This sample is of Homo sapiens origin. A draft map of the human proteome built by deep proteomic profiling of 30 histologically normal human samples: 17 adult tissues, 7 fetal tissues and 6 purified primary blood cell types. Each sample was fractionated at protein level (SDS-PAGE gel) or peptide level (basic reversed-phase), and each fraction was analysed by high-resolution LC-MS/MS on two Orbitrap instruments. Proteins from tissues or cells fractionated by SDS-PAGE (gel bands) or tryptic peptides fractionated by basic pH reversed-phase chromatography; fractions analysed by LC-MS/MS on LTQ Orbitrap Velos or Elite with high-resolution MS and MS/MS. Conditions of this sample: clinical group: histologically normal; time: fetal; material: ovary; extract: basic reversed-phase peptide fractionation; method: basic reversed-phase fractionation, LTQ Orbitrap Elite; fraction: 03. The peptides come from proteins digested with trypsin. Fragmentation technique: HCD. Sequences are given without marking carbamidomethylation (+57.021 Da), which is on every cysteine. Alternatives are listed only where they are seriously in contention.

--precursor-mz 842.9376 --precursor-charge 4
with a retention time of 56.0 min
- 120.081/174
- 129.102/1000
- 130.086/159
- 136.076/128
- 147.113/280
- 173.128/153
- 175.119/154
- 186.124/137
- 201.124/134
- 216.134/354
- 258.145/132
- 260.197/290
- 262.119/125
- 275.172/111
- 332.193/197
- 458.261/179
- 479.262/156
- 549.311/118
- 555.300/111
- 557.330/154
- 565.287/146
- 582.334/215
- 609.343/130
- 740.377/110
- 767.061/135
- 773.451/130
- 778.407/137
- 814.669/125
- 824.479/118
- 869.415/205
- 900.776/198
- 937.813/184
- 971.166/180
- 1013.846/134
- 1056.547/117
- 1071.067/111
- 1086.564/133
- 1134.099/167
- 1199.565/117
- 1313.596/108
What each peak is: y1 at 147.113 | y2 at 275.172 | y3 at 332.193 | y4 at 479.262 | y6 at 740.377 | y7 at 869.415 | y11 at 1313.596 | y24 3+ at 937.813 | y26 3+ at 1013.846 | y27 3+ at 1056.547 | b2 at 201.124 | b4 at 458.261 | b5 at 557.330 | b14 2+ at 773.451 | y1-H2O at 129.102 | y1-NH3 at 130.086 | y2-NH3 at 258.145 | a2 at 173.128 | int SK at 216.134 | int FN at 262.119 | F immonium at 120.081
Putative IDs: {"ISKEVLAGRPLFPHVLCHNCAVEFNFGQK via the M+1 peak": "90%"}
Modifications: only the fixed ones | Formula: C152H235N43O40S2 | Matched intensity: 60% | Taxon: Homo sapiens